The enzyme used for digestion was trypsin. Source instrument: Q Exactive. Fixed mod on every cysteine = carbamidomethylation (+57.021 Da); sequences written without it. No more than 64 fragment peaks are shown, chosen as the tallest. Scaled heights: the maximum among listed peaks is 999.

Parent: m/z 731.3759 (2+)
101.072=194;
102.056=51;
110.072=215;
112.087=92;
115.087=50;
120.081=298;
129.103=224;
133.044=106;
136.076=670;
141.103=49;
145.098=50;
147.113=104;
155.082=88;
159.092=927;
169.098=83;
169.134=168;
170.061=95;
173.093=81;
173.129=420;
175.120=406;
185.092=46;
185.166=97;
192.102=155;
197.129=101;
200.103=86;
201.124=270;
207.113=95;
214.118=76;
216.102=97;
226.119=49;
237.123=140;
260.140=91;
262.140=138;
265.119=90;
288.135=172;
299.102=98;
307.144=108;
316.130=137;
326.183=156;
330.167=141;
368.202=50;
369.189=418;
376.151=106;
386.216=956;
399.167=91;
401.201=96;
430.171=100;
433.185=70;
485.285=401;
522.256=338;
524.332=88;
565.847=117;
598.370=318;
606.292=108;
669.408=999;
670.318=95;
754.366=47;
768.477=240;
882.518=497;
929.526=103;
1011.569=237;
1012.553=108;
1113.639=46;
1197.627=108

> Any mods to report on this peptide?
No modifications to list.

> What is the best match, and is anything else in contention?
YTWENVAIVPGGR (0.99)

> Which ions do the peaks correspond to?
102.056 = Imm-E | 112.087 = Imm-R-NH3 | 136.076 = Imm-Y | 155.082 = internal PG | 159.092 = Imm-W | 169.134 = internal VP-CO | 175.120 = y1 | 197.129 = internal VP | 214.118 = internal NV | 237.123 = a2 | 260.140 = internal TW-CO | 265.119 = b2 | 288.135 = internal TW | 316.130 = internal WE | 369.189 = y4-NH3 | 386.216 = y4 | 430.171 = internal WEN | 433.185 = b3-H2O | 485.285 = y5 | 598.370 = y6 | 669.408 = y7 | 768.477 = y8 | 882.518 = y9 | 1011.569 = y10

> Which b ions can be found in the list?
b2.